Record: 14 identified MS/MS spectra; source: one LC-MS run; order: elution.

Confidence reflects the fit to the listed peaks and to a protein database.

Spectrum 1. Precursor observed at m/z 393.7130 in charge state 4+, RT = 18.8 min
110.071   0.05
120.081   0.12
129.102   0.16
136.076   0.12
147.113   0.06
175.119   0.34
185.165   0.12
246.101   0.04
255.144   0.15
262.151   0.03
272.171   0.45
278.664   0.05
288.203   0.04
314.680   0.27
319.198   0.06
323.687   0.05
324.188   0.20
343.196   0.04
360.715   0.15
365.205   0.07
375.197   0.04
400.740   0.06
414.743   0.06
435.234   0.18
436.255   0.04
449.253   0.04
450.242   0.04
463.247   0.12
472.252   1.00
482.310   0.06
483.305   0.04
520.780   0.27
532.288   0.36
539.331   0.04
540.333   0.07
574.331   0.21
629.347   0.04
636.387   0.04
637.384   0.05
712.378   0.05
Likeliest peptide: TRRVDTVDPPYPR
Estimated probability: 99%
Precursor error: +0.8 ppm
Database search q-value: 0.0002
Protein: Vitronectin (VTN, P04004)
Labelled peaks: 136.076 is imm Y; 175.119 is y1+; 255.144 is y2-NH3+; 272.171 is y2+; 314.680 is b5++; 365.205 is b6++; 414.743 is b7++; 435.234 is y3+; 463.247 is b8-H2O++; 472.252 is b8++; 520.780 is b9++; 532.288 is y4+; 629.347 is y5+; 712.378 is b6-NH3+

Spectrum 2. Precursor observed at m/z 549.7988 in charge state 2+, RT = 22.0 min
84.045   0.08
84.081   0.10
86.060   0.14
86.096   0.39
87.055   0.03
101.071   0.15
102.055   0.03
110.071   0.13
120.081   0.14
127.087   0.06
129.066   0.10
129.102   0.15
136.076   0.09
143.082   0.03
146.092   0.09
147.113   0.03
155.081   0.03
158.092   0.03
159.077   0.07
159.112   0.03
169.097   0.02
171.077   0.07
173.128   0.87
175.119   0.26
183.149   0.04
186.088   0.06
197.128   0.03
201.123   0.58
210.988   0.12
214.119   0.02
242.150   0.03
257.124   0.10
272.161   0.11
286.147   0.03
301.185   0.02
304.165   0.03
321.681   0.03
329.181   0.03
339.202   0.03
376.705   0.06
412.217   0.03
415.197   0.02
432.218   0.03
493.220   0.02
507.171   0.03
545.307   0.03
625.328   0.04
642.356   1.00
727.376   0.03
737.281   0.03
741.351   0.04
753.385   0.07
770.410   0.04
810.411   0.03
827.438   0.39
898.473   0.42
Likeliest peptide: LSAGSVDHKGK
Estimated probability: 90%
Precursor error: +0.1 ppm
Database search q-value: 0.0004
Protein: Osteocrin (OSTN, P61366)
Labelled peaks: 84.081 is imm K-NH3; 86.096 is imm L/I; 101.071 is int(AG-CO); 110.071 is imm H; 129.066 is int(AG); 129.102 is y1-H2O+; 147.113 is y1+; 159.077 is int(SA); 173.128 is a2+; 201.123 is b2+; 272.161 is b3+; 301.185 is a4+; 329.181 is b4+; 376.705 is y7-H2O++; 753.385 is y7-NH3+; 770.410 is y7+; 810.411 is y8-NH3+; 827.438 is y8+; 898.473 is y9+

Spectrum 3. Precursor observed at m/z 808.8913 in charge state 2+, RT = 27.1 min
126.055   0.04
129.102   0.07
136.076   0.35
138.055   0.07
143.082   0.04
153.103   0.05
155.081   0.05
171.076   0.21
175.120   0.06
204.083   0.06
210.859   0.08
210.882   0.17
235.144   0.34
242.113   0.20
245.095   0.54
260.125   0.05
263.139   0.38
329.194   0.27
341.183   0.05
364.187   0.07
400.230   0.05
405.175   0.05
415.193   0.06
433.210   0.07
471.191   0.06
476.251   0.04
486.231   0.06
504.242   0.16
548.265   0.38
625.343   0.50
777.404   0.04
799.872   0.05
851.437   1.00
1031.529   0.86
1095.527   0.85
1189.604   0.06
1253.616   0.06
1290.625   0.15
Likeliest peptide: YVTSAPM(ox)PEPQAPGR
Estimated probability: 99%
Precursor error: +1.0 ppm
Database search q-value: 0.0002
Labelled peaks: 136.076 is imm Y; 155.081 is int(PG); 175.120 is y1+; 235.144 is a2+; 242.113 is int(TSA-H2O); 245.095 is int(PM(ox)); 260.125 is int(TSA); 263.139 is b2+; 329.194 is y3+; 364.187 is b3+; 400.230 is y4+; 433.210 is b4-H2O+; 471.191 is int(PM(ox)PE); 504.242 is b5-H2O+; 548.265 is y10++; 625.343 is y6+; 851.437 is y8+; 1031.529 is y10-CH4SO+; 1095.527 is y10+; 1189.604 is y12-CH4SO+

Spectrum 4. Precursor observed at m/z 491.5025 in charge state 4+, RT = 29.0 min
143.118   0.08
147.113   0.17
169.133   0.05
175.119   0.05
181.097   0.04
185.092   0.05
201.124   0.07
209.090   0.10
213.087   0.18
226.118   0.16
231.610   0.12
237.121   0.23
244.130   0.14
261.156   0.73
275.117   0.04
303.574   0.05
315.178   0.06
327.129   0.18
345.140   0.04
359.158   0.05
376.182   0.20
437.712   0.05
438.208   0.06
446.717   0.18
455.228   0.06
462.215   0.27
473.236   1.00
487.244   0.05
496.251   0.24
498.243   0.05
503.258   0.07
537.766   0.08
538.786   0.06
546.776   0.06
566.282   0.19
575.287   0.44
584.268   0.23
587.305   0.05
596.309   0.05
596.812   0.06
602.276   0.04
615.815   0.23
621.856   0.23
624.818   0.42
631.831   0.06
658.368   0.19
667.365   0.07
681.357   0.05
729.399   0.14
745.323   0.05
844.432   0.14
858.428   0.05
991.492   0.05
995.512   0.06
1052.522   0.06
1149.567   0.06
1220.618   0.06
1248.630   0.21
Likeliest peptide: VPGHEDRVTISGLEPDNK
Estimated probability: 90%
Precursor error: +0.1 ppm
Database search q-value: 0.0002
Protein: Tenascin-X (TNXB, P22105)
Labelled peaks: 147.113 is y1+; 169.133 is a2+; 185.092 is int(PD-CO); 201.124 is int(VT); 213.087 is int(PD); 237.121 is y4++; 244.130 is y2-NH3+; 261.156 is y2+; 327.129 is int(PDN); 359.158 is y3-NH3+; 376.182 is y3+; 455.228 is y4-H2O+; 473.236 is y4+; 487.244 is precursor-NH3++++; 496.251 is b9++; 584.268 is y5-H2O+; 587.305 is b11-H2O++; 596.309 is b11++; 596.812 is b11++ 13C; 602.276 is y5+; 615.815 is b12-H2O++; 624.818 is b12++; 681.357 is b13++; 991.492 is b9+; 1248.630 is b12+

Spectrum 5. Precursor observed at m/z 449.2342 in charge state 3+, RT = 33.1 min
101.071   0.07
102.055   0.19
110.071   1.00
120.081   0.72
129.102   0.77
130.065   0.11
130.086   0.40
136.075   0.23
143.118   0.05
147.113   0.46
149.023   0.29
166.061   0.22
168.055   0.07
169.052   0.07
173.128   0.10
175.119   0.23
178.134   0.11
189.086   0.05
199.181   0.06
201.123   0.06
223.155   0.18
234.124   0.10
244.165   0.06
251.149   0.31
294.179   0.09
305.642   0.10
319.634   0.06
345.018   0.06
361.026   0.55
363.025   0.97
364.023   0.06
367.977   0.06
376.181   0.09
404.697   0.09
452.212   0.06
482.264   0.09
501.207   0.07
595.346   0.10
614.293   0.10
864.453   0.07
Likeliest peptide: LHSEFHLSTFK
Estimated probability: 99%
Precursor error: -1.4 ppm
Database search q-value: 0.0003
Protein: Collagen alpha-6(VI) chain (COL6A6, A6NMZ7)
Labelled peaks: 102.055 is imm E; 110.071 is imm H; 120.081 is imm F; 129.102 is y1-H2O+; 130.086 is y1-NH3+; 147.113 is y1+; 173.128 is int(LS-CO); 189.086 is int(ST); 201.123 is int(LS); 223.155 is a2+; 251.149 is b2+; 294.179 is y2+; 376.181 is b6++; 482.264 is y4+; 501.207 is int(HSEF); 595.346 is y5+; 614.293 is b5+; 864.453 is b7+

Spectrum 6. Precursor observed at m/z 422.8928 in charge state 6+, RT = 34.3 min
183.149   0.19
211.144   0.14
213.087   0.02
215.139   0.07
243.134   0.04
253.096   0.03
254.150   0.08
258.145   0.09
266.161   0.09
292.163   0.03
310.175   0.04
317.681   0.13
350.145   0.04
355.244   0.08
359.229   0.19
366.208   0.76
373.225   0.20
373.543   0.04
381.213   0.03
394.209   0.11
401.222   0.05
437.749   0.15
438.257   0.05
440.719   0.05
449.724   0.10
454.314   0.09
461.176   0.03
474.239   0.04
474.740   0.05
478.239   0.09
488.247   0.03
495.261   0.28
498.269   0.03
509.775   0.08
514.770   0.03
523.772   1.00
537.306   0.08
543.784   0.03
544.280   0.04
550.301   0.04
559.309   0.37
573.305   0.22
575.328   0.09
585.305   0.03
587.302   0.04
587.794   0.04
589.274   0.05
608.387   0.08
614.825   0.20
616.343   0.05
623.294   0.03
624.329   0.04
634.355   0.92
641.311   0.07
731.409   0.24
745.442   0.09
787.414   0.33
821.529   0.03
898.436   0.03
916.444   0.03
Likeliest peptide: VVRVPGHEDGVTISGLEPDHKYK
Estimated probability: 99%
Precursor error: -0.0 ppm
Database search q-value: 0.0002
Protein: Tenascin-X (TNXB, P22105)
Labelled peaks: 213.087 is int(PD); 215.139 is int(TI); 243.134 is int(LE); 254.150 is int(VPG); 258.145 is int(GVT); 266.161 is int(HK); 292.163 is b8+++; 310.175 is y2+; 350.145 is int(PDH); 355.244 is b3+; 373.225 is b7++; 394.209 is y6++; 437.749 is b8++; 449.724 is y7-H2O++; 454.314 is b4+; 478.239 is int(PDHK); 495.261 is b9++; 514.770 is b10-H2O++; 523.772 is b10++; 543.784 is y9++; 573.305 is b11++; 575.328 is y4+; 587.302 is y10++; 608.387 is b6+; 614.825 is b12-H2O++; 745.442 is b7+; 787.414 is y6+; 898.436 is y7-H2O+; 916.444 is y7+
Probable co-eluting peptide: IPPGVFSK, charge 2, m/z 422.75; its peaks: 211.144 is b2+; 381.213 is y3+; 537.306 is y5+; 634.355 is y6+; 731.409 is y7+

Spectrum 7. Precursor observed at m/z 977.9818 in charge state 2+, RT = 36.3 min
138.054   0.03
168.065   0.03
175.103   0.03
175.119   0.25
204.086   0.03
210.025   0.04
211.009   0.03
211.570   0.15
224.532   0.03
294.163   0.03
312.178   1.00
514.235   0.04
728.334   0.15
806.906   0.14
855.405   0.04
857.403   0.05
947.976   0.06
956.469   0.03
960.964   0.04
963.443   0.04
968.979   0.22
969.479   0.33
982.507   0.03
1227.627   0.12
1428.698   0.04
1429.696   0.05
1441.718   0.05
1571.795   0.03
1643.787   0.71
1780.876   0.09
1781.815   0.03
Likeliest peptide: IGGDRNDITLSGLESDHR
Estimated probability: 90%
Precursor error: -0.7 ppm
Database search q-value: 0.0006
Protein: Tenascin-X (TNXB, P22105)
Labelled peaks: 175.119 is y1+; 312.178 is y2+; 514.235 is y4+; 728.334 is b7+; 806.906 is y14++; 855.405 is y15-H2O++; 968.979 is precursor-H2O++; 969.479 is precursor-NH3++; 1227.627 is y11+; 1441.718 is b14+; 1643.787 is b16+

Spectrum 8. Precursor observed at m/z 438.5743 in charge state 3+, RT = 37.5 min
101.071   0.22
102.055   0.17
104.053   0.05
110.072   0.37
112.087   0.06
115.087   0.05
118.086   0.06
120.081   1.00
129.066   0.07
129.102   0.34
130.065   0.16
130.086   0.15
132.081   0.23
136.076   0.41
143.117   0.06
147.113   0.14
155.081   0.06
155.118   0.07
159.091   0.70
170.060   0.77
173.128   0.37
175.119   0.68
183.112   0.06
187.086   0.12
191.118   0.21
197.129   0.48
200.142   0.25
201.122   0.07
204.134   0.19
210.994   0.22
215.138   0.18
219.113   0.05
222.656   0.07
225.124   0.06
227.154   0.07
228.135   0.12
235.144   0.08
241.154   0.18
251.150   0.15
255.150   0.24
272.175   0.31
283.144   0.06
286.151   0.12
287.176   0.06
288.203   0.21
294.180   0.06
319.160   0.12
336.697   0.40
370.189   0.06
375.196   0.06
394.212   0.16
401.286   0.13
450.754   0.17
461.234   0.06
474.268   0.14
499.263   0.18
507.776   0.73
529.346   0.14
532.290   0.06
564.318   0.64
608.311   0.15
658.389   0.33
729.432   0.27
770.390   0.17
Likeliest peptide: WINLDNNRIR
Estimated probability: 99%
Precursor error: +0.8 ppm
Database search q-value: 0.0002
Protein: Prolargin (PRELP, P51888)
Labelled peaks: 112.087 is imm R-NH3; 159.091 is imm W; 175.119 is y1+; 222.656 is y3++; 272.175 is a2+; 288.203 is y2+; 336.697 is y5++; 394.212 is y6++; 450.754 is y7++; 499.263 is y8-NH3++; 507.776 is y8++; 564.318 is y9++; 770.390 is y6-NH3+

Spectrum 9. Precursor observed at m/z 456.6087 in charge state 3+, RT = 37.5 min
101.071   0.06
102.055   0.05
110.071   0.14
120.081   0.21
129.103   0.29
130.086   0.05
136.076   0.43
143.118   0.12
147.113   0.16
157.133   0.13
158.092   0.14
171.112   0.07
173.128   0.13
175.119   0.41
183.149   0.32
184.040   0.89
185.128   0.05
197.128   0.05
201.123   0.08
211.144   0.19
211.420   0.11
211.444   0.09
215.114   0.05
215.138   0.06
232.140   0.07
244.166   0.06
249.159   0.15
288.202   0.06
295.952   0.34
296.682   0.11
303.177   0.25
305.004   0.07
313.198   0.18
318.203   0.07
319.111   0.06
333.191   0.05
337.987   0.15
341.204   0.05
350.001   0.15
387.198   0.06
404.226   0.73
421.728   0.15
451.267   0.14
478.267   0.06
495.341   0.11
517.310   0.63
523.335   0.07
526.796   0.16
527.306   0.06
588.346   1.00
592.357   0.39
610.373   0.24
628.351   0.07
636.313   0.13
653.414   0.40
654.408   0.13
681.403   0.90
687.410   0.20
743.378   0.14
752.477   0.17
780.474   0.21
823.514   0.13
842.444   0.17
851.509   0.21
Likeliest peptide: RVGPISAVAITAGR
Estimated probability: 99%
Precursor error: -0.2 ppm
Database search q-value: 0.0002
Protein: Tenascin-X (TNXB, P22105)
Labelled peaks: 120.081 is b2-NH3++; 143.118 is int(AV-CO); 157.133 is int(AI-CO); 158.092 is y1-NH3+; 171.112 is int(AV); 173.128 is int(IS-CO); 175.119 is y1+; 183.149 is int(PI-CO); 185.128 is int(AI); 197.128 is int(IT-H2O); 201.123 is int(IS); 211.144 is int(PI); 215.114 is y2-NH3+; 215.138 is int(IT); 232.140 is y2+; 296.682 is b6-H2O++; 303.177 is y3+; 313.198 is b3+; 341.204 is b7++; 387.198 is y4-NH3+; 404.226 is y4+; 495.341 is a5+; 517.310 is y5+; 523.335 is b5+; 588.346 is y6+; 592.357 is b6-H2O+; 681.403 is b7+; 687.410 is y7+; 752.477 is a8+; 780.474 is b8+; 823.514 is a9+; 851.509 is b9+

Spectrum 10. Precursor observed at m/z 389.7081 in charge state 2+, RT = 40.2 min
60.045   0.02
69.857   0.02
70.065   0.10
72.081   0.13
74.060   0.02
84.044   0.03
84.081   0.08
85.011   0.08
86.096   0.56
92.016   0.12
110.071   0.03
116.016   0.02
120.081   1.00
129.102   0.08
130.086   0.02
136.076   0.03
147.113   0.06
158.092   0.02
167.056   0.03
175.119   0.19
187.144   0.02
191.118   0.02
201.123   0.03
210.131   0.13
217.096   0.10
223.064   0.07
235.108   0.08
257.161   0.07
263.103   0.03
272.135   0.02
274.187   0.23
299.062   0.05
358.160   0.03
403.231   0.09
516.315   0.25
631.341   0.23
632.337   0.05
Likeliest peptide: FIAANDK
Estimated probability: 90%
Precursor error: -0.6 ppm
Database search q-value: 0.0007
Protein: Calcium-activated potassium channel subunit alpha-1 (KCNMA1, Q12791)
Labelled peaks: 84.081 is imm K-NH3; 86.096 is imm L/I; 120.081 is imm F; 129.102 is y1-H2O+; 130.086 is y1-NH3+; 147.113 is y1+; 403.231 is b4+; 631.341 is y6+

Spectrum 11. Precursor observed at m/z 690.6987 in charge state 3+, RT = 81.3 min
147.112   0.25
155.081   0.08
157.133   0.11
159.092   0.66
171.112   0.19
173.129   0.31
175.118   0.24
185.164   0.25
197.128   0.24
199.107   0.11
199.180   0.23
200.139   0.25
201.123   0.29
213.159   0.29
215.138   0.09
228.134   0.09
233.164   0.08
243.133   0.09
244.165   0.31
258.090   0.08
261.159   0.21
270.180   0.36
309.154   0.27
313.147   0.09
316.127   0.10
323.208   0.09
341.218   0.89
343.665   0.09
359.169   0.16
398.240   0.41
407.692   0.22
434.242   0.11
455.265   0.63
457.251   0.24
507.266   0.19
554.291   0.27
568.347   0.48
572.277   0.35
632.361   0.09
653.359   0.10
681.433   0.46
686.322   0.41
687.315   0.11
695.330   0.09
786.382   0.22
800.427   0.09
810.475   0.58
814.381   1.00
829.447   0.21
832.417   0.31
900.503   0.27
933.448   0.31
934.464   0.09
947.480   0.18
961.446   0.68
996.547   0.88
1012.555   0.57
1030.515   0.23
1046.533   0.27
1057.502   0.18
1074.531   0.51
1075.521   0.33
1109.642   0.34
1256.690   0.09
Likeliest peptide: RVSNDNQFLWELIGGPPK
Estimated probability: 99%
Precursor error: +2.3 ppm
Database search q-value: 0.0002
Protein: Thrombospondin-2 (THBS2, P35442)
Labelled peaks: 147.112 is y1+; 155.081 is int(GP); 159.092 is imm W; 171.112 is y3++; 215.138 is int(EL-CO); 228.134 is y5++; 233.164 is int(FL-CO); 243.133 is int(EL); 244.165 is y2+; 261.159 is int(FL); 309.154 is int(GGPP); 316.127 is int(WE); 323.208 is y3-H2O+; 341.218 is y3+; 343.665 is b6++; 398.240 is y4+; 407.692 is b7++; 455.265 is y5+; 457.251 is b4+; 568.347 is y6+; 572.277 is b5+; 681.433 is y7+; 686.322 is b6+; 695.330 is b11++; 786.382 is a7+; 810.475 is y8+; 814.381 is b7+; 933.448 is a8+; 961.446 is b8+; 996.547 is y9+; 1046.533 is a9+; 1057.502 is b9-NH3+; 1074.531 is b9+; 1109.642 is y10+; 1256.690 is y11+

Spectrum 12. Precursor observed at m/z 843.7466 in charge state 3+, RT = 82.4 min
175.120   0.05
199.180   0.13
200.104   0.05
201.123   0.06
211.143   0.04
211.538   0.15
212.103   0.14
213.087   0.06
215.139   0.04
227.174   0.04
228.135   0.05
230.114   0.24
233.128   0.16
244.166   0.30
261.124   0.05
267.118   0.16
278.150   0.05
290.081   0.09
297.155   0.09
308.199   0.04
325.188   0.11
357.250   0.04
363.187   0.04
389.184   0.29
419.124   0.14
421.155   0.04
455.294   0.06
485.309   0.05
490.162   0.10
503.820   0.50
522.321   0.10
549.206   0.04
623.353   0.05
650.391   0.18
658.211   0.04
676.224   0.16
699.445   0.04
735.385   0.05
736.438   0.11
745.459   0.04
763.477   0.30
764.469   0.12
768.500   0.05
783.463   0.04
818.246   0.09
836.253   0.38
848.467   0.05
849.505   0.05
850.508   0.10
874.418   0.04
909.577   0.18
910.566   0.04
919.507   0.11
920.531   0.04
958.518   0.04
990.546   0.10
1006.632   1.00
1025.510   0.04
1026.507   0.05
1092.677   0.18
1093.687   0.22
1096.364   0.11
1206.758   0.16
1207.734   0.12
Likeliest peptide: C(cam)EEAGEC(cam)PYQVSLPPLTIQLPK
Estimated probability: 99%
Precursor error: -4.4 ppm
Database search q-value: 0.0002
Protein: Fibroleukin (FGL2, Q14314)
Labelled peaks: 201.123 is int(SL); 211.143 is int(LP); 215.139 is int(LT); 228.135 is int(QV); 233.128 is int(PY-CO); 244.166 is y2+; 261.124 is int(PY); 290.081 is b2+; 308.199 is int(LPP); 357.250 is y3+; 389.184 is int(PYQ); 419.124 is b3+; 421.155 is int(C(cam)PY); 455.294 is y8++; 485.309 is y4+; 490.162 is b4+; 503.820 is y9++; 650.391 is int(PPLTIQ); 658.211 is b6-H2O+; 676.224 is b6+; 699.445 is y6+; 818.246 is b7-H2O+; 836.253 is b7+; 909.577 is y8+; 1006.632 is y9+; 1096.364 is b9+; 1206.758 is y11+

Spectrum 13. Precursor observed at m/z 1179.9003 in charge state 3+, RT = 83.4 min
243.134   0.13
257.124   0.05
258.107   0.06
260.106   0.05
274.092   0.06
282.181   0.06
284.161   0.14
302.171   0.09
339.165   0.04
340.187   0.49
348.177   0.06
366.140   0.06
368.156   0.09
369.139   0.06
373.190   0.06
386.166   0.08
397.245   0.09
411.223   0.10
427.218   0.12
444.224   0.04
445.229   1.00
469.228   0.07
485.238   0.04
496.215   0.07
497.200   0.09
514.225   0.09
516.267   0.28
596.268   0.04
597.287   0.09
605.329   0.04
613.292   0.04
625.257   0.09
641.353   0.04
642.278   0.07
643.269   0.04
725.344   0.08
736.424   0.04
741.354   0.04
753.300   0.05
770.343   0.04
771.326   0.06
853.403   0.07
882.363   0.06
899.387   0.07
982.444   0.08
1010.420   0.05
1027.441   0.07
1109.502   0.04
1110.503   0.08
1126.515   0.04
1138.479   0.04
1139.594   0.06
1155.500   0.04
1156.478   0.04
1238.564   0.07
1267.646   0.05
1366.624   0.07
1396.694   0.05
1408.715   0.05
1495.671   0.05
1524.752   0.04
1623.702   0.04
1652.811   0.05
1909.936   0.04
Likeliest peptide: TLSLPELEQQQEQQQEQQQEQVQMLAPLES
Estimated probability: 90%
Precursor error: -4.2 ppm
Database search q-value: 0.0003
Protein: Apolipoprotein A-IV (APOA4, P06727)
Labelled peaks: 282.181 is int(LAP); 284.161 is b3-H2O+; 302.171 is b3+; 340.187 is int(LPE); 348.177 is y3+; 368.156 is int(EQQ-H2O); 373.190 is int(QML); 386.166 is int(EQQ); 397.245 is b4-H2O+; 411.223 is int(APLE); 427.218 is y4-H2O+; 444.224 is int(QMLA); 445.229 is y4+; 469.228 is int(PELE); 485.238 is int(QEQV); 514.225 is int(EQQQ); 516.267 is y5+; 597.287 is int(PELEQ); 641.353 is b6+; 725.344 is int(PELEQQ); 736.424 is b7-H2O+; 1139.594 is b10+; 1267.646 is b11+; 1396.694 is b12+; 1524.752 is b13+; 1652.811 is b14+

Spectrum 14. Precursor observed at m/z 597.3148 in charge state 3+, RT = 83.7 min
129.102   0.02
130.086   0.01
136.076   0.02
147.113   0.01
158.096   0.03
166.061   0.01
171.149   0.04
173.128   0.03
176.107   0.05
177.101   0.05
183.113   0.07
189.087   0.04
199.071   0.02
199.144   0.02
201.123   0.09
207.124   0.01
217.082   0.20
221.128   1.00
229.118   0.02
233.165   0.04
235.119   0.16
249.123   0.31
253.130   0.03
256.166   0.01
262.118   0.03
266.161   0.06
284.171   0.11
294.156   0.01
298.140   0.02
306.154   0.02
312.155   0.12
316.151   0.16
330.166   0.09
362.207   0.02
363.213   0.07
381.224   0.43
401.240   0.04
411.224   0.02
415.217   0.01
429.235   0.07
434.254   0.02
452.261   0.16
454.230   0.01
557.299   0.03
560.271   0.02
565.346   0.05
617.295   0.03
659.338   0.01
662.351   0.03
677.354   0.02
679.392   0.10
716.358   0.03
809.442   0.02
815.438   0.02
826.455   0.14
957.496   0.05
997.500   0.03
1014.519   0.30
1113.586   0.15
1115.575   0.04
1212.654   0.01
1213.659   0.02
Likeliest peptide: TFLSEVVGMFNIAPHK
Estimated probability: 99%
Precursor error: -0.4 ppm
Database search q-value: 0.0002
Protein: Collagen alpha-6(VI) chain (COL6A6, A6NMZ7)
Labelled peaks: 129.102 is y1-H2O+; 130.086 is y1-NH3+; 147.113 is y1+; 171.149 is int(VV-CO); 173.128 is int(LS-CO); 183.113 is int(LS-H2O); 189.087 is int(SE-CO); 199.071 is int(SE-H2O); 199.144 is int(VV); 201.123 is int(LS); 207.124 is int(PH-CO); 217.082 is int(SE); 221.128 is a2+; 229.118 is int(EV); 235.119 is int(PH); 249.123 is b2+; 256.166 is int(VVG); 262.118 is int(FN); 266.161 is y2-H2O+; 284.171 is y2+; 298.140 is int(SEV-H2O); 306.154 is int(APH); 312.155 is int(LSE-H2O); 316.151 is int(SEV); 330.166 is int(LSE); 362.207 is b3+; 363.213 is y3-H2O+; 381.224 is y3+; 415.217 is int(SEVV); 429.235 is int(LSEV); 434.254 is y4-H2O+; 452.261 is y4+; 557.299 is y10++; 560.271 is b5-H2O+; 565.346 is y5+; 659.338 is b6-H2O+; 677.354 is b6+; 679.392 is y6+; 826.455 is y7+; 957.496 is y8+; 997.500 is y9-NH3+; 1014.519 is y9+; 1113.586 is y10+; 1212.654 is y11+

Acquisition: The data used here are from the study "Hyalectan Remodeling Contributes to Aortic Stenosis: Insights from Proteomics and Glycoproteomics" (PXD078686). Taxon: Homo sapiens. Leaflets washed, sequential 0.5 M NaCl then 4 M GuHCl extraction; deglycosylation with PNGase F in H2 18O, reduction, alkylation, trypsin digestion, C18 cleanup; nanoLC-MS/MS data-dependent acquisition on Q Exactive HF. Recorded for this sample: material: aortic valve leaflet; extract: 4 M guanidine hydrochloride extract (core matrisome), deglycosylated. Digestion protease: trypsin. How were the spectra acquired? On Q Exactive HF, using HCD.